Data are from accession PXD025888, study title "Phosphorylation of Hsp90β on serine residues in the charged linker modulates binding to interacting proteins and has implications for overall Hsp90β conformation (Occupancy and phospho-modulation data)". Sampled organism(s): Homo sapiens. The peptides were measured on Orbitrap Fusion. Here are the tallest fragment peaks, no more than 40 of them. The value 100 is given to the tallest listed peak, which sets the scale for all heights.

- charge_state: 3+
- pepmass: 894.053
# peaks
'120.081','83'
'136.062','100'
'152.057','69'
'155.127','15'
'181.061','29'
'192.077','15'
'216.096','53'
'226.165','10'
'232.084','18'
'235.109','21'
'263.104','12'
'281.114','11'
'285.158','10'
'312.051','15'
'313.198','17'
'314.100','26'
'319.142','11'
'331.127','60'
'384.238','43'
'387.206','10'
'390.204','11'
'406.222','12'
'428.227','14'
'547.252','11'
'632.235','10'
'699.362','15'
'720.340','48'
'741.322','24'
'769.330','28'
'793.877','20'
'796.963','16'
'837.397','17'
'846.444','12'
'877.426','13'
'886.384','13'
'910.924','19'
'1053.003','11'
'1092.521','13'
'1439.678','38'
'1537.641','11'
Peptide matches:
  SQDFGNLFSFPSYSQK[+8.0142]S[+79.9663]EDDSAK[+8.0142]	high, 98%
Elemental formula: C101[13C]12H163N24[15N]4O45P
Theoretical neutral mass: 2679.1349 Da
Matched intensity: 62%
Backbone bonds with an ion: 8 of 22
Protein match: DNA topoisomerase 2-beta (TOP2B, Q02880)
Position in protein: 1441-1463
Species: Homo sapiens
Neutral mass: 2679.137 Da
Order not shown by the fragments: S1-Q2, F4-F8, S9-F10, P11-D19
Interpreted peaks: y1 155.13 | y2 226.17 | y3 313.20 | y4 428.23 | y13 1537.64 | y13(2+) 769.33 | y15(2+) 886.38 | b2 216.10 | b3 331.13 | y7-H3PO4 741.32 | y8-H3PO4 877.43 | y10-H3PO4 1092.52 | y13-H3PO4 1439.68 | y13-H3PO4(2+) 720.34 | y14-H3PO4(2+) 793.88 | y15-H3PO4(2+) 837.40 | y16-H3PO4(2+) 910.92 | y19-H3PO4(2+) 1053.00 | b3-NH3 314.10 | b6-NH3 632.24 | internal-FS 235.11 | internal-DF 263.10 | internal-GNL 285.16 | internal-FGN 319.14 | internal-PSYSQK[+8.0142] 699.36 | Imm-F 120.08